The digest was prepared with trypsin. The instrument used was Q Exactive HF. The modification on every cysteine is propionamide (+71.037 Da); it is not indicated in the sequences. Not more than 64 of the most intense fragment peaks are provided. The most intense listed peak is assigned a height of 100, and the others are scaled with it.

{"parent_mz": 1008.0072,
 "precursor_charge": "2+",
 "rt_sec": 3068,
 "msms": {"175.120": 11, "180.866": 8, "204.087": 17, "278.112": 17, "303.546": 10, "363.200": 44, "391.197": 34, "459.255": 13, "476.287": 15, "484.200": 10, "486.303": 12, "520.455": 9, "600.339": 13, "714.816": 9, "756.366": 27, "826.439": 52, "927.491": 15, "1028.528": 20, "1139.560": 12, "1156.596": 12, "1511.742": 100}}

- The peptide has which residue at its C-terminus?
  R, arginine.

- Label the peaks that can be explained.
  y1 (175.120), y4 (486.303), y5 (600.339), y7 (826.439), y8 (927.491), y9 (1028.528), y10 (1156.596), y13 (1511.742), y13²⁺ (756.366), b4 (391.197), y10-NH3 (1139.560), a4 (363.200), internal-GGY (278.112), internal-PEEQ (484.200)

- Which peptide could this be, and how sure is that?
  LGGYLPEEQTTPENPTIR
Match confidence: secure, 99%

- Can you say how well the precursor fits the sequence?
  theoretical_mz=1008.0076; error=-0.4 ppm.

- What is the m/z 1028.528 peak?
  For m/z 1028.528, the assignment is y9: the last 9 residues (TTPENPTIR), charge 1+.